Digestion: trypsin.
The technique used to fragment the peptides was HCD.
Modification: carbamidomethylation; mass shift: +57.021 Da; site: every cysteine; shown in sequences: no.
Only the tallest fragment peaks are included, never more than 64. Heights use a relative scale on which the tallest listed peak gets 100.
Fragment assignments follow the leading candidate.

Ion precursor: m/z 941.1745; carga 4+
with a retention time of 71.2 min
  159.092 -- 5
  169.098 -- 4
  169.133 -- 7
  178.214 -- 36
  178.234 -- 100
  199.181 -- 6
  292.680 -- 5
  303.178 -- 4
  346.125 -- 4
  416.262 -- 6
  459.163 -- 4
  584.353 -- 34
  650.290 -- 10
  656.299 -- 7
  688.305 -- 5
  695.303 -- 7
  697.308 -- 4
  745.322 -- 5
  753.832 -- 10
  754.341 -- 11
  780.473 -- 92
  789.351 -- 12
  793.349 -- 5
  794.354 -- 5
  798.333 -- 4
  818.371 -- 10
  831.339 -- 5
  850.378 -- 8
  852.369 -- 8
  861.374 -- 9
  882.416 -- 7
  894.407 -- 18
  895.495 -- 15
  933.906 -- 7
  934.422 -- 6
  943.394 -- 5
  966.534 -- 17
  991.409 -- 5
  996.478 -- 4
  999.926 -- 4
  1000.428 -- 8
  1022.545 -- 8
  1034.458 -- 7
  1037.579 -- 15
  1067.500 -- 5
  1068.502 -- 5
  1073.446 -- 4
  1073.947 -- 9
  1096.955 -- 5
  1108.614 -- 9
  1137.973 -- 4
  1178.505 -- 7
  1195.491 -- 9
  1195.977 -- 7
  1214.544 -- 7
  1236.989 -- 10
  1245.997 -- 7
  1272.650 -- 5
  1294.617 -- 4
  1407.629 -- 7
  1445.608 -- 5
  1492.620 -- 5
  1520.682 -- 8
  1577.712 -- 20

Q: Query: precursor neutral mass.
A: The neutral mass is 3760.669 Da, from (m/z − 1.00728) × 4.

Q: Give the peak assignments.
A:
y3: 303.178
y4: 416.262
y6: 584.353
y6(2+): 292.680
y8: 780.473
y9: 895.495
y10: 966.534
y11: 1037.579
y12: 1108.614
y17(2+): 882.416
b6: 656.299
b7: 793.349
b8: 894.407
b14(2+): 753.832
b15: 1577.712
b15(2+): 789.351
b17(2+): 861.374
b19(2+): 999.926
b20(2+): 1073.446
b21(2+): 1137.973
b22(2+): 1195.491
b23(2+): 1245.997
b13-NH3(2+): 688.305
b14-NH3(2+): 745.322
b17-H2O(2+): 852.369
b18-H2O(2+): 933.906
b19-NH3(2+): 991.409
b23-H2O(2+): 1236.989
internal PA: 169.098
internal EDT: 346.125
b7+i: 794.354
b19(2+)+i: 1000.428
b20(2+)+i: 1073.947

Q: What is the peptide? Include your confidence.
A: DRPATDHTPGETNNAGSYNM[Oxidation]EDTYAAADPVPALAGR (confidence 99%)

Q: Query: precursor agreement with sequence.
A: A theoretical m/z of 941.1738 puts the error at +0.8 ppm.

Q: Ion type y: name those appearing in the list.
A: y3, y4, y6, y8, y9, y10, y11, y12 and y17.

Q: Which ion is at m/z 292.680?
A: The peak at m/z 292.680 is the ion y6(2+), which here means the last 6 residues (PALAGR), charge 2+.

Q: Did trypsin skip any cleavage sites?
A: Zero missed sites.